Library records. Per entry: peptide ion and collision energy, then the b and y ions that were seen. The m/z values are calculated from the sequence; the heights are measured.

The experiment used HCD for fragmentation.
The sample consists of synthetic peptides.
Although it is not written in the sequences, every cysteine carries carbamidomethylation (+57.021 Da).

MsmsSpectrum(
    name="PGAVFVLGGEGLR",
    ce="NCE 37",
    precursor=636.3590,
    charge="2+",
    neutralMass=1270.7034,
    mzs=[155.081, 175.119, 226.119, 288.203, 325.187, 345.224, 472.255, 588.310, 701.394, 800.462, 947.531, 1046.599, 1174.658],
    intensities=[428, 558, 999, 96, 355, 169, 149, 301, 439, 292, 652, 110, 199],
    ann=["b2", "y1", "b3", "y2", "b4", "y3", "b5", "y6", "y7", "y8", "y9", "y10", "y12"]
)

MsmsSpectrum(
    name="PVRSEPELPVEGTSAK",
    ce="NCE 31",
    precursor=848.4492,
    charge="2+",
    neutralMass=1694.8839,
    mzs=[147.113, 197.128, 218.150, 305.182, 353.230, 406.230, 440.262, 454.745, 463.251, 503.272, 552.806, 569.304, 592.294, 617.327, 645.838, 666.357, 696.362, 739.878, 750.389, 788.415, 795.400, 901.499, 908.484, 1005.536, 1104.605, 1127.594, 1233.647, 1290.669, 1391.717, 1478.749, 1549.786],
    intensities=[339, 141, 304, 355, 116, 114, 32, 116, 437, 241, 62, 404, 271, 119, 41, 28, 37, 52, 51, 485, 687, 77, 999, 50, 241, 229, 314, 93, 77, 61, 58],
    ann=["y1", "b2", "y2", "y3", "b3", "y4", "b4", "b8 2+", "y5", "b9 2+", "b10 2+", "b5", "y6", "b11 2+", "b12 2+", "b6", "b13 2+", "b14 2+", "y14 2+", "y8", "b7", "y9", "b8", "b9", "b10", "y11", "b11", "b12", "b13", "b14", "b15"]
)

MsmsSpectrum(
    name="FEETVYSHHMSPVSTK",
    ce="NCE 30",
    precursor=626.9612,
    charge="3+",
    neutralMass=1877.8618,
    mzs=[147.113, 248.160, 277.118, 335.193, 406.161, 443.726, 507.209, 512.256, 531.314, 555.772, 606.277, 618.346, 637.303, 686.838, 737.361, 749.386, 801.883, 866.404, 886.445, 1023.504, 1110.536, 1273.599],
    intensities=[169, 122, 881, 226, 119, 103, 58, 160, 205, 222, 27, 238, 490, 307, 578, 208, 999, 372, 203, 69, 92, 68],
    ann=["y1", "y2", "b2", "y3", "b3", "y8 2+", "b4", "y9 2+", "y5", "y10 2+", "b5", "y6", "y11 2+", "y12 2+", "y13 2+", "y7", "y14 2+", "y15 2+", "y8", "y9", "y10", "y11"]
)

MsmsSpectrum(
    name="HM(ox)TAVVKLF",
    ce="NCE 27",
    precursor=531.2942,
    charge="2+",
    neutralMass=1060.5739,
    mzs=[166.086, 279.170, 285.102, 386.149, 392.213, 407.265, 448.755, 457.186, 462.765, 506.334, 556.255, 605.402, 655.323, 676.439, 777.487, 783.418, 924.522],
    intensities=[101, 394, 209, 29, 58, 165, 999, 50, 22, 51, 309, 17, 821, 23, 132, 347, 109],
    ann=["y1", "y2", "b2", "b3", "b7 2+", "y3", "b8 2+", "b4", "y8 2+", "y4", "b5", "y5", "b6", "y6", "y7", "b7", "y8"]
)

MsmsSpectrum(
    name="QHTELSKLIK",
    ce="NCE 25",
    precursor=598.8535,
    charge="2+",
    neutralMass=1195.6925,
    mzs=[147.113, 260.197, 266.125, 367.172, 373.281, 469.259, 496.215, 501.376, 525.801, 534.824, 588.408, 609.299, 696.331, 701.492, 824.426, 830.535, 931.582, 937.510, 1050.594, 1068.641],
    intensities=[380, 176, 403, 42, 117, 62, 47, 48, 126, 301, 194, 25, 25, 165, 42, 239, 999, 25, 118, 19],
    ann=["y1", "y2", "b2", "b3", "y3", "b8 2+", "b4", "y4", "b9 2+", "y9 2+", "y5", "b5", "b6", "y6", "b7", "y7", "y8", "b8", "b9", "y9"]
)

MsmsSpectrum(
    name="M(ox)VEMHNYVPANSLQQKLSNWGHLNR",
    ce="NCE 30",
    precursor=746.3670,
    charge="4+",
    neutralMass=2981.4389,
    mzs=[175.119, 247.111, 376.154, 379.652, 402.246, 461.183, 510.717, 539.305, 596.326, 612.833, 655.013, 676.863, 734.354, 740.892, 758.296, 782.406, 797.434, 840.950, 896.449, 897.972, 921.359, 933.490, 982.016, 1020.428, 1096.565],
    intensities=[72, 73, 46, 102, 69, 324, 52, 68, 156, 37, 420, 42, 53, 82, 115, 89, 91, 68, 49, 211, 329, 133, 999, 397, 112],
    ann=["y1", "b2", "b3", "b6 2+", "y3", "b7 2+", "b8 2+", "y4", "y5", "y10 2+", "y17 3+", "y11 2+", "b19 3+", "y12 2+", "b6", "y6", "y13 2+", "y14 2+", "y7", "y15 2+", "b7", "y16 2+", "y17 2+", "b8", "y9"]
)

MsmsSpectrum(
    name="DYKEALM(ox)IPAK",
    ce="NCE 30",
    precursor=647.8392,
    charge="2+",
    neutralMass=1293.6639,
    mzs=[147.113, 218.150, 279.098, 315.203, 407.193, 428.287, 434.199, 508.794, 536.235, 574.786, 575.322, 590.326, 607.272, 688.406, 720.356, 759.443, 867.392, 888.486, 980.476, 1016.581, 1148.566],
    intensities=[204, 91, 60, 999, 84, 136, 40, 768, 263, 9, 147, 452, 96, 206, 68, 485, 62, 680, 87, 131, 19],
    ann=["y1", "y2", "b2", "y3", "b3", "y4", "b7 2+", "y9 2+", "b4", "b10 2+", "y5", "y10 2+", "b5", "y6", "b6", "y7", "b7", "y8", "b8", "y9", "b10"]
)

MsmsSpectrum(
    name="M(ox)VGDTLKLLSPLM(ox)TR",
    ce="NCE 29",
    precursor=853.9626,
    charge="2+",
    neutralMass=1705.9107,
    mzs=[175.119, 247.111, 276.167, 304.133, 419.159, 423.202, 520.207, 537.821, 594.363, 633.339, 644.886, 702.400, 720.371, 730.911, 761.386, 780.445, 833.455, 874.470, 946.539, 987.554, 1074.634, 1187.718, 1288.766, 1403.793, 1460.814],
    intensities=[125, 212, 52, 74, 270, 34, 249, 74, 30, 545, 158, 59, 999, 358, 138, 115, 958, 340, 953, 279, 734, 218, 168, 43, 152],
    ann=["y1", "b2", "y2", "b3", "b4", "y3", "b5", "y9 2+", "y10 2+", "y5", "y11 2+", "y12 2+", "y6", "y13 2+", "b7", "y14 2+", "y7", "b8", "y8", "b9", "y9", "y10", "y11", "y12", "y13"]
)